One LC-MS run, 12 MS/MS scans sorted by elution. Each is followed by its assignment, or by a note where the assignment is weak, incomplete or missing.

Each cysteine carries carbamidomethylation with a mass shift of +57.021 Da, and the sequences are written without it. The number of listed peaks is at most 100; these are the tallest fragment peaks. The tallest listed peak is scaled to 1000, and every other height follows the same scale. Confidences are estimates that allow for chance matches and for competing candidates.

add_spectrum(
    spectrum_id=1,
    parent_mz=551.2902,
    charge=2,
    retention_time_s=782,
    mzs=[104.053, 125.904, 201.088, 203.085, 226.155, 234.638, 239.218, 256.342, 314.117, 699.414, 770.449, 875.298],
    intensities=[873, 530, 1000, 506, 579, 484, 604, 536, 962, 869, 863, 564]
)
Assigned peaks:
y7	699.414
y8 +A	770.449
b2 +EA	201.088
b3-H2O	314.117
internal AM	203.085
internal PK	226.155
immonium M	104.053
Best candidate: EAMAGQAAPKK, 90%
PTMs: none | Measured neutral mass: 1100.566 Da | Order taken from the database: E1-A2, G5-K11

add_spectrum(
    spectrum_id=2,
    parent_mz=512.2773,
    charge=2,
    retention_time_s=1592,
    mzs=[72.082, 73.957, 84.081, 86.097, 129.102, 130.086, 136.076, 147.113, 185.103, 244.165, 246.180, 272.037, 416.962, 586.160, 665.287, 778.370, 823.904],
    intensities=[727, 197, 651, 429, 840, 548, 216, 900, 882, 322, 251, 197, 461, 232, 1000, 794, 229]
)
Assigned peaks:
y1 +K	147.113
y2 +V	246.180
b5	665.287
b6 +I	778.370
y1-H2O	129.102
y1-NH3	130.086
immonium V	72.082
immonium K-NH3	84.081
immonium L/I	86.097
immonium Y	136.076
Best candidate: YTREDIVK, 90%
PTMs: none | Measured neutral mass: 1022.540 Da | Order taken from the database: Y1-D5

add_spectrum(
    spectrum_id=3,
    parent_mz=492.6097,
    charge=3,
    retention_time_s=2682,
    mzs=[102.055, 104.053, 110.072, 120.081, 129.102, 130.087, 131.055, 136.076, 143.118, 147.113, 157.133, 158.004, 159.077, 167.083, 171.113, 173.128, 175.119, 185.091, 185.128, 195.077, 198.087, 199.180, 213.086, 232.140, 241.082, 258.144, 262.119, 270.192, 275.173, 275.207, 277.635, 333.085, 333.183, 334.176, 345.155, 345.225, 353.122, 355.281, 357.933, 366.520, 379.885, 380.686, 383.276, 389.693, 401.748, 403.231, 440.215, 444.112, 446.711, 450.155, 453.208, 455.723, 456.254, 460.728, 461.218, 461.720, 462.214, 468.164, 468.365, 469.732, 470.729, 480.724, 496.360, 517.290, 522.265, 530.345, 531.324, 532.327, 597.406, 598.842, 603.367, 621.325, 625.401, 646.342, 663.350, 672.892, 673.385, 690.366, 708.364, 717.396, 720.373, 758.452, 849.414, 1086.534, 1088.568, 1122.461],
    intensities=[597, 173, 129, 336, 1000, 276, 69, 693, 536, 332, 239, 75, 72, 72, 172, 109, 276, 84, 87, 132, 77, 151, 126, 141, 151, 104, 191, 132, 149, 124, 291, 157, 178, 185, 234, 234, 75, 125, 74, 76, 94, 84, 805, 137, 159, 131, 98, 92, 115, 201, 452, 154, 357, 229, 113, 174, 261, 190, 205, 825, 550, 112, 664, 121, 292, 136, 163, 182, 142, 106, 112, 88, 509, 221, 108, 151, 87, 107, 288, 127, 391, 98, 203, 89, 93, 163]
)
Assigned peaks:
y1 +K	147.113
y2 +Q	275.173
y5 +EEL	646.342
y11^2	672.892
b6	717.396
b9 +IEE	1088.568
y1-H2O	129.102
y1-NH3	130.087
y2-NH3	258.144
immonium E	102.055
immonium M	104.053
Best candidate: MKKLESIEELQK, 90%
PTMs: none | Measured neutral mass: 1474.807 Da | Order taken from the database: K2-S6

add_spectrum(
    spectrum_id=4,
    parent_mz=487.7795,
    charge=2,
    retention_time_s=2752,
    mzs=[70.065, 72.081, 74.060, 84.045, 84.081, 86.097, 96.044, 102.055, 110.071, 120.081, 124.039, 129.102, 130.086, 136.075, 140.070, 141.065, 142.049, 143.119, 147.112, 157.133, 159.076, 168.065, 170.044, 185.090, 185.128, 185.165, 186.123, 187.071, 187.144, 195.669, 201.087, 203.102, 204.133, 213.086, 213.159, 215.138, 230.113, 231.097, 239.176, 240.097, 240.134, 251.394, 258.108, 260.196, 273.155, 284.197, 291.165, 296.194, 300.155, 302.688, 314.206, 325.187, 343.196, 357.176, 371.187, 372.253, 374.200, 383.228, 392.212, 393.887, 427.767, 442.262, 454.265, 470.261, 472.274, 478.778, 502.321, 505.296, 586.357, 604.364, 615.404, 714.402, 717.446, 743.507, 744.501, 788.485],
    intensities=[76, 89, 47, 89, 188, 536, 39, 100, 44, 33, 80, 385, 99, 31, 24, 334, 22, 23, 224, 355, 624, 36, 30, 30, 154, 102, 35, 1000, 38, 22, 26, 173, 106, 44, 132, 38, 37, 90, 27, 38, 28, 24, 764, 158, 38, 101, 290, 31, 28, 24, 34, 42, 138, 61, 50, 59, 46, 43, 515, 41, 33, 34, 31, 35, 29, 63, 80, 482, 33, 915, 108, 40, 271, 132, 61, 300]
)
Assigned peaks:
y1 +K	147.112
y2 +G	204.133
y3 +S	291.165
y4 +T	392.212
y5 +I	505.296
y6 +V	604.364
y6^2	302.688
y7 +I	717.446
y8 +A	788.485
b2 +GE	187.071
b3 +A	258.108
b4 +I	371.187
b5 +V	470.261
y1-H2O	129.102
y1-NH3	130.086
y2-H2O	186.123
y3-H2O	273.155
y4-H2O	374.200
y6-H2O	586.357
b3-H2O	240.097
a2	159.076
a3	230.113
a4	343.196
a5	442.262
internal AI-CO	157.133
internal AI	185.128
internal IV-CO	185.165
internal IT-CO	187.144
internal EA	201.087
internal IV	213.159
internal IT	215.138
internal AIV	284.197
internal VIT-H2O	296.194
internal VIT	314.206
immonium V	72.081
immonium T	74.060
immonium E-H2O	84.045
immonium K-NH3	84.081
immonium L/I	86.097
immonium E	102.055
Best candidate: GEAIVITSGK, 99%
PTMs: none | Measured neutral mass: 973.544 Da | Order taken from the database: G1-E2

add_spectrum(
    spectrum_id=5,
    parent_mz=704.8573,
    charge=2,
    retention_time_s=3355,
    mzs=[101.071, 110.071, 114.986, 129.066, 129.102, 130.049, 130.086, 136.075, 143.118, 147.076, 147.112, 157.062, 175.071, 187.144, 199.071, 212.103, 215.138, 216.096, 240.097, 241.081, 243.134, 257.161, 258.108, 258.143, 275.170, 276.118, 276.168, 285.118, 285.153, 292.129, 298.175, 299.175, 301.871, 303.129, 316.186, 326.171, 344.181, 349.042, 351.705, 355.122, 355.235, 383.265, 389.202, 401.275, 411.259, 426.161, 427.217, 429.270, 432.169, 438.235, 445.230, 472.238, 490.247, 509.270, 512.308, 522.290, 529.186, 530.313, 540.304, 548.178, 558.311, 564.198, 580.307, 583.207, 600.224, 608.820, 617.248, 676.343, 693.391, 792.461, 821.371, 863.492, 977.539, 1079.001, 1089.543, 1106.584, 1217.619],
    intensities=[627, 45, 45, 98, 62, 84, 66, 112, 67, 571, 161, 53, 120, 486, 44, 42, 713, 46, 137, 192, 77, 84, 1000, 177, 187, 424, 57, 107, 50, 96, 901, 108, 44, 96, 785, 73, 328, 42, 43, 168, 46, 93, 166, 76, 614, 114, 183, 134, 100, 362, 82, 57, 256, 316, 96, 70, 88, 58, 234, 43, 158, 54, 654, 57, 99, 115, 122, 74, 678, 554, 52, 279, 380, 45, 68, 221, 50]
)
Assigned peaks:
y1 +K	147.112
y2 +Q	275.170
y3 +Y	438.235
y4 +A	509.270
y5 +A	580.307
y6 +I	693.391
y7 +V	792.461
y8 +A	863.492
y9 +N	977.539
y10 +E	1106.584
b2 +SS	175.071
b3 +Q	303.129
b4 +E	432.169
b6 +NA	617.248
y1-H2O	129.102
y1-NH3	130.086
y2-H2O	257.161
y2-NH3	258.143
y10-NH3	1089.543
y11-NH3	1217.619
y11-H2O^2	608.820
b2-H2O	157.062
b3-H2O	285.118
b5-NH3	529.186
b6-NH3	600.224
a2	147.076
internal NAV	285.153
internal AVIA	355.235
immonium Q	101.071
immonium Y	136.075
Best candidate: SSQENAVIAAYQK, 99%
PTMs: none | Measured neutral mass: 1407.700 Da | Order taken from the database: none

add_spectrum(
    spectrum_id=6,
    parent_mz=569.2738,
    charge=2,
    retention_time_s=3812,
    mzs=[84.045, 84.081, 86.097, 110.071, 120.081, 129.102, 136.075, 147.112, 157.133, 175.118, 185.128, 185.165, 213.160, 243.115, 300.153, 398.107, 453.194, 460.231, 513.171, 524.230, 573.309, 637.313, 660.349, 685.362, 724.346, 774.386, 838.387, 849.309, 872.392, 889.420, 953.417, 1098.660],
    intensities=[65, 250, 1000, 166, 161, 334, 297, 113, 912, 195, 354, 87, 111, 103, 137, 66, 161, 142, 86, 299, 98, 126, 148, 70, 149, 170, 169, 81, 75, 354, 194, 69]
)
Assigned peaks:
y1 +R	175.118
y3 +MM(ox)	453.194
y4 +A	524.230
y5 +L	637.313
y6 +S	724.346
y7 +N	838.387
y8 +D	953.417
b2 +AL	185.128
b3 +D	300.153
y4-CH4SO	460.231
y6-CH4SO	660.349
y7-CH4SO	774.386
y8-CH4SO	889.420
a2	157.133
immonium L/I	86.097
Best candidate: ALDNSLAMM(ox)R, 60%; else ALDNSLAM(ox)MR, 40%
Same sequence; the site is what is uncertain.
Measured neutral mass: 1136.533 Da

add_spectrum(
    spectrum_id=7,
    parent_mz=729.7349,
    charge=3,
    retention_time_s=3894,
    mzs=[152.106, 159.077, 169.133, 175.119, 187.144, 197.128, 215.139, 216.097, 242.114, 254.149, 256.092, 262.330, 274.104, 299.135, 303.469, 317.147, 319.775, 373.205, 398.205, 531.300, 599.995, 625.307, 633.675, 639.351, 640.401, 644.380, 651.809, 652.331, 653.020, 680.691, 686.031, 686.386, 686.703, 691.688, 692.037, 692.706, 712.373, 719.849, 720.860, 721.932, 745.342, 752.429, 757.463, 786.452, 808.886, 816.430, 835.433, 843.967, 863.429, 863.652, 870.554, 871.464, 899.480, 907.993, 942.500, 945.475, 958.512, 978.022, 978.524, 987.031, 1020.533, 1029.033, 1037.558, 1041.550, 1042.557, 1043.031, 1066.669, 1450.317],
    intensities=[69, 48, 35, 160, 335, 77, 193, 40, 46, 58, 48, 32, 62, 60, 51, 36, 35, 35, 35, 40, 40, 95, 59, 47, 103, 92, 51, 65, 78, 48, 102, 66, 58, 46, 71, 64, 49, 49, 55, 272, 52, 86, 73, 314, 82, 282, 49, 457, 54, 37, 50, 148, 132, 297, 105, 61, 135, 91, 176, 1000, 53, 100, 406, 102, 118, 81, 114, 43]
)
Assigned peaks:
y1 +R	175.119
y4 +NNK	531.300
y5 +L	644.380
y6 +L	757.463
y7 +L	870.554
y9 +PV	1066.669
y11^2 +GR	640.401
y12^2 +Y	721.932
y13^2 +E	786.452
y14^2 +D	843.967
y15^2 +Q	907.993
y16^2 +T	958.512
y16^3	639.351
y17^2 +G	987.031
y18^2 +T	1037.558
y18^3	692.037
b2 +LT	215.139
b4 +GT	373.205
b7 +QDE	745.342
y15-NH3^2	899.480
y17-H2O^2	978.022
y17-NH3^2	978.524
y18-NH3^2	1029.033
b2-H2O	197.128
b3-H2O	254.149
a2	187.144
internal TG	159.077
Best candidate: LTGTQDEYGRPVLLLNNKR, 99%
PTMs: none | Measured neutral mass: 2186.183 Da | Order taken from the database: G9-R10, P11-V12, N16-K18

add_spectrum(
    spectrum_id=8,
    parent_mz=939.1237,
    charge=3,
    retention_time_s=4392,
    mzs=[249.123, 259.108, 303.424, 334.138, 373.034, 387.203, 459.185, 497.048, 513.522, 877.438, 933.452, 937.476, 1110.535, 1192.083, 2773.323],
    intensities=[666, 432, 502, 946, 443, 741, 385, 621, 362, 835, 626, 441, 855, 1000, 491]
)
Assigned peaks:
y15^2	877.438
y19^2	1110.535
y20^2 +Y	1192.083
b3 +EFG	334.138
y16-NH3^2	937.476
b2-H2O	259.108
a2	249.123
prec-NH3^3	933.452
Best candidate: EFGVYSELHPHTLTAEEIKEM(ox)NPK, 60%
Measured neutral mass: 2814.349 Da

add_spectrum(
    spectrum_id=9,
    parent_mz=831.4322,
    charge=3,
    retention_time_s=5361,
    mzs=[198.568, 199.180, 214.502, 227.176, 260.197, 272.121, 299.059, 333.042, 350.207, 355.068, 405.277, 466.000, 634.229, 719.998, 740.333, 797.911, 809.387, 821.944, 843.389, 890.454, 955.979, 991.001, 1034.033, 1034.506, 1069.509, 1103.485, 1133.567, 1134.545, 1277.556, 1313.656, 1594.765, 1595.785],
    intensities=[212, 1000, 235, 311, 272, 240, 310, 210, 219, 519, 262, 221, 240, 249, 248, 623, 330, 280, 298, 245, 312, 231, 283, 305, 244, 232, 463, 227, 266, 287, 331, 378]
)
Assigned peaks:
y2 +LK	260.197
y12	1313.656
y15^2 +PAL	797.911
y17^2 +AN	890.454
y20^2 +SAE	1034.033
y23^2 +GAA	1133.567
b2 +LI	227.176
a2	199.180
Best candidate: LIGAASAEANPALGHAEITDCAVLK, 90%
PTMs: only the fixed ones | Measured neutral mass: 2491.275 Da | Order taken from the database: G3-A5, S6-E8, A9-N10, P11-L13, G14-V23, L24-K25

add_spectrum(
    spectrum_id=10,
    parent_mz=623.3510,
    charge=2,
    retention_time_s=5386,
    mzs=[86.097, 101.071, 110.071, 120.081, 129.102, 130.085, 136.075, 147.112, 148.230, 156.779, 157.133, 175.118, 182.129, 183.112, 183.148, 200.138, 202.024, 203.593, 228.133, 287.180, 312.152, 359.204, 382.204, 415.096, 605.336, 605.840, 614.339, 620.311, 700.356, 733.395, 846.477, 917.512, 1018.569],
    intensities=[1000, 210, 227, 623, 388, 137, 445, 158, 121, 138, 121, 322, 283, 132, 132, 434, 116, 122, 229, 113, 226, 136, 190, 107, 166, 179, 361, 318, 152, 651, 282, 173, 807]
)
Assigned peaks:
y1 +R	175.118
y3 +SP	359.204
y5 +NF	620.311
y6 +I	733.395
y7 +I	846.477
y8 +A	917.512
y9 +T	1018.569
b2 +QV	228.133
b3-NH3	312.152
b4-H2O	382.204
a1	101.071
a2	200.138
prec-H2O^2	614.339
immonium L/I	86.097
immonium F	120.081
Best candidate: QVTAIINFSPR, 99%
PTMs: none | Measured neutral mass: 1244.687 Da | Order taken from the database: Q1-V2, N7-F8, S9-P10

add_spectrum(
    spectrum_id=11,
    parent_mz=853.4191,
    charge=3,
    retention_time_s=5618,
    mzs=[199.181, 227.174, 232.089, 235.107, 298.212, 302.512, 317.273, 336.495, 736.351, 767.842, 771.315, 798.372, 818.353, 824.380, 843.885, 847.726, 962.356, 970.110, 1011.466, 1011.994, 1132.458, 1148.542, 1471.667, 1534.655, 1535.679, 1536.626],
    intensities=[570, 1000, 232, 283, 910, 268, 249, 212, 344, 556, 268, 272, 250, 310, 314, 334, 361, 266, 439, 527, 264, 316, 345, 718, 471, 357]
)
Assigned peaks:
y13	1534.655
y13^2	767.842
y14^2 +I	824.380
b2 +IL	227.174
b3 +A	298.212
a2	199.181
prec-NH3^3	847.726
Best candidate: ILALANEADIPADHVYEVNM(ox)SEK, 60%
Measured neutral mass: 2557.235 Da

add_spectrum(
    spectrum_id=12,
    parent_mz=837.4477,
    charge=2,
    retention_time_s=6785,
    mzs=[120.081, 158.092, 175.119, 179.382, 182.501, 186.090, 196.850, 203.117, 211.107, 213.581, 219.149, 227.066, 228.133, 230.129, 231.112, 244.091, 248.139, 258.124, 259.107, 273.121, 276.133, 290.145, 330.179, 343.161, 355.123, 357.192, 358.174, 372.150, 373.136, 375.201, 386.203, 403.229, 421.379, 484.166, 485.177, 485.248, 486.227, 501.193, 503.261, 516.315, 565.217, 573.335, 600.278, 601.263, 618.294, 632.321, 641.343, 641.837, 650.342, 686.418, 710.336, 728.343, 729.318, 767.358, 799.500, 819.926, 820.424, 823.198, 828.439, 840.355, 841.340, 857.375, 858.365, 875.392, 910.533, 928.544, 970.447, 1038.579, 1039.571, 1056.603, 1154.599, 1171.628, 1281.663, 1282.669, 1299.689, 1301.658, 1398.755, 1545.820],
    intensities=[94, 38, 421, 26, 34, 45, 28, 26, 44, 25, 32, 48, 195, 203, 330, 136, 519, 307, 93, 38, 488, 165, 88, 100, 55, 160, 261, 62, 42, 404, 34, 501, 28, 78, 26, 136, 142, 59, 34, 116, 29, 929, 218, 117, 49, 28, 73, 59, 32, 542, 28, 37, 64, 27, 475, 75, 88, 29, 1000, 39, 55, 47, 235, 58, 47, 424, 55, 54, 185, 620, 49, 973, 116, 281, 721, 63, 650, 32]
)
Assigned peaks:
y1 +R	175.119
y2 +D	290.145
y3 +L	403.229
y4 +I	516.315
y5 +G	573.335
y6 +L	686.418
y7 +L	799.500
y8 +E	928.544
y9 +Q	1056.603
y10 +D	1171.628
y11 +Q	1299.689
y11^2	650.342
y12 +V	1398.755
y13 +F	1545.820
b2 +QF	276.133
b3 +V	375.201
b4 +Q	503.261
b7 +DQE	875.392
y1-NH3	158.092
y2-NH3	273.121
y3-NH3	386.203
y8-H2O	910.533
y9-NH3	1039.571
y10-NH3	1154.599
y11-NH3	1282.669
y11-H2O^2	641.343
y11-NH3^2	641.837
b2-H2O	258.124
b2-NH3	259.107
b3-H2O	357.192
b3-NH3	358.174
b4-H2O	485.248
b5-H2O	600.278
b5-NH3	601.263
b6-NH3	729.318
b7-H2O	857.375
b7-NH3	858.365
a2	248.139
prec-H2O^2	828.439
internal VQ	228.133
internal QD	244.091
internal VQD	343.161
internal DQE-H2O	355.123
internal QDQ	372.150
internal DQE	373.136
internal QDQE	501.193
immonium F	120.081
Best candidate: QFVQDQELLGILDR, 99%
PTMs: none | Measured neutral mass: 1672.881 Da | Order taken from the database: none

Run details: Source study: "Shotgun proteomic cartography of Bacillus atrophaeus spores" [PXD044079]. The sample was prepared from Bacillus atrophaeus ATCC 9372. For digestion, trypsin was used. Spectra from Q Exactive HF.